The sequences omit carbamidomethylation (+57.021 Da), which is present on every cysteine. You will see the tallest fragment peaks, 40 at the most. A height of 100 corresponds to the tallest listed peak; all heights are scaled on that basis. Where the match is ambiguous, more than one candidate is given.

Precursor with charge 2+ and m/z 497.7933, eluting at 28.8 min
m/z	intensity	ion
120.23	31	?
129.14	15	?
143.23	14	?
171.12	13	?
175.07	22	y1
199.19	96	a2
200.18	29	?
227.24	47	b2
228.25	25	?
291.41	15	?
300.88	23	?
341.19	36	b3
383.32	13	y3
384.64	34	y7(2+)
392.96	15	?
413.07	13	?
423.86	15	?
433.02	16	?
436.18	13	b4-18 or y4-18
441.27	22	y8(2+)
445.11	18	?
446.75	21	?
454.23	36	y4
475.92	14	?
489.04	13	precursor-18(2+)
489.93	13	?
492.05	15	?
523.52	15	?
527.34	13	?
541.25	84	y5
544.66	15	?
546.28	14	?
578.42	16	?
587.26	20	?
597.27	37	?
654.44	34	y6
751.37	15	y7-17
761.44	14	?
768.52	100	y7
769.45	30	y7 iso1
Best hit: LLNLSAAHR
Estimated confidence: firm
Runners-up: n/a
PTMs: none; Formula: C43H75N15O12; Mass error: +0.1 ppm; Cleavages seen: 7 of 8; Protein: GTPase HflX (hflX, A0A2N9AQC5); Measured neutral mass: 993.572 Da; Order not fixed by the main ion series: A7-H8

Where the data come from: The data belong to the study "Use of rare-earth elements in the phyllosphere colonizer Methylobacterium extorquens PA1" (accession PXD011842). Taxon: Methylorubrum extorquens PA1. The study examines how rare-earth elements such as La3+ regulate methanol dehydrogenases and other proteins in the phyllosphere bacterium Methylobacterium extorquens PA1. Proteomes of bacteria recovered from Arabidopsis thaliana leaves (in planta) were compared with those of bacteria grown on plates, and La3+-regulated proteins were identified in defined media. Recorded for this sample: strain: PA1; material: bacterial cells. Proteolysis: trypsin. Peptides were fragmented with HCD and the spectra were recorded on Orbitrap Fusion. The fragment scans are low resolution (about ±0.5 m/z).